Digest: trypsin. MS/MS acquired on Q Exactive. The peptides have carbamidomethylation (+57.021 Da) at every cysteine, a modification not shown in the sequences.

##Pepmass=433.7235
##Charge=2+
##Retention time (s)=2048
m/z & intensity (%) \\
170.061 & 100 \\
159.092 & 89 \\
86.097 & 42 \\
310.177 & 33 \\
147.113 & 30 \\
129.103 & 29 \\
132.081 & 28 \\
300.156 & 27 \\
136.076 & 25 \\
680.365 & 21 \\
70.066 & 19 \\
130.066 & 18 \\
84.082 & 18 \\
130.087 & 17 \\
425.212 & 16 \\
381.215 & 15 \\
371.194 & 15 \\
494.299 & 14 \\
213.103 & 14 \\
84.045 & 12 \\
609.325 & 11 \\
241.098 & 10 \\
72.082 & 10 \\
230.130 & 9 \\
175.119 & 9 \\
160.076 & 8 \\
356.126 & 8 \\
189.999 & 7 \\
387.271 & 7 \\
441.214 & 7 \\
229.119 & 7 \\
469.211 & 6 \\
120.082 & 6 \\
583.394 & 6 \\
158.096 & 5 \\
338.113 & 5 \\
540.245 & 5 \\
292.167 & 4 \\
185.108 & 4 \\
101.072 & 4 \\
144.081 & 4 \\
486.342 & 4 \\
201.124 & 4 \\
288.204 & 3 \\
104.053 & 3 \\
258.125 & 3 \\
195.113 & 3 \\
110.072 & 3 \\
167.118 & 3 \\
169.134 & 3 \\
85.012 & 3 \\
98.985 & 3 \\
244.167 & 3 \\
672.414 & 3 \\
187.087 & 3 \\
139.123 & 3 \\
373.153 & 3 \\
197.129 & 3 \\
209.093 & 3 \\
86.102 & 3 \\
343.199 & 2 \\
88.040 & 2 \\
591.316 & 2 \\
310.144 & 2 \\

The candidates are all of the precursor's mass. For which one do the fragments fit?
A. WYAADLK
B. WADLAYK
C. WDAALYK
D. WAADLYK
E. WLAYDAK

Option B, WADLAYK. In terms of matched b and y ions, the counts are 2 for A, 8 for B, 5 for C, 5 for D and 2 for E.

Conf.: 99%
Annotated peaks: 84.082 imm. K-NH3 | 86.097 imm. L/I | 88.040 imm. D | 129.103 y1-H2O | 130.087 y1-NH3 | 136.076 imm. Y | 147.113 y1 | 159.092 imm. W | 201.124 int(DL-CO) | 229.119 int(DL) | 230.130 a2 | 258.125 b2 | 292.167 y2-H2O | 300.156 int(ADL) | 310.177 y2 | 371.194 int(ADLA) | 373.153 b3 | 381.215 y3 | 425.212 parent-NH3²⁺ | 494.299 y4 | 591.316 y5-H2O | 609.325 y5 | 680.365 y6